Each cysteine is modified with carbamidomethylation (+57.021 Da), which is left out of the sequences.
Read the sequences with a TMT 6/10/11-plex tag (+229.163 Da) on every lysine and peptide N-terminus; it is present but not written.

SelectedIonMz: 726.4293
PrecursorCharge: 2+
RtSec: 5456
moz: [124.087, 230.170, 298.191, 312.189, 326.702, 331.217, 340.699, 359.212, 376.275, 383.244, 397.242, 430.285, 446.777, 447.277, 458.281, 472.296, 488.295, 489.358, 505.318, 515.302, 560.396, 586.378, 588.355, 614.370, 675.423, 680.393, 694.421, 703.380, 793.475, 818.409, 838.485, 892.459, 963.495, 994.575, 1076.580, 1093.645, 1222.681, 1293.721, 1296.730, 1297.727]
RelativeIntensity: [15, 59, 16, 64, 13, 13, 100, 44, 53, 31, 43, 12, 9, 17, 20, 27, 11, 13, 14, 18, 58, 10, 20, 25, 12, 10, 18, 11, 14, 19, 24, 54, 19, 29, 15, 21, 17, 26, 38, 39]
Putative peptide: EVGVYDALK
Certainty: almost certain, 99%
Modifications: only the fixed ones
Elemental formula: C61[13C]8H112N12[15N]2O19
Calculated mass: 1450.8437 Da
Precursor error: +0.2 ppm
Matched intensity: 46%
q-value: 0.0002
Protein: Malate dehydrogenase, cytoplasmic (MDH1, Q7YRU4)
Observed mass: 1450.844 Da
Stretches of unproven order: none
Assignments:
whole tag	230.170
a(1)	331.217
b(1)	359.212
y(1)	376.275
a(2)	430.285
b(2)	458.281
y(2)	489.358
b(3)	515.302
y(3)	560.396
a(4)	586.378
b(4)	614.370
y(4)	675.423
y(5)	838.485
b(6)	892.459
b(7)	963.495
y(7)	994.575
b(8)	1076.580
y(8)	1093.645

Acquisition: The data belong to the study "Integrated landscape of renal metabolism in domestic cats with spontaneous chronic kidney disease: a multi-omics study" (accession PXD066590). Species: Felis catus. Recorded for this sample: material: kidney medulla. The digestion used trypsin. Note that the instrument was Orbitrap Fusion Lumos.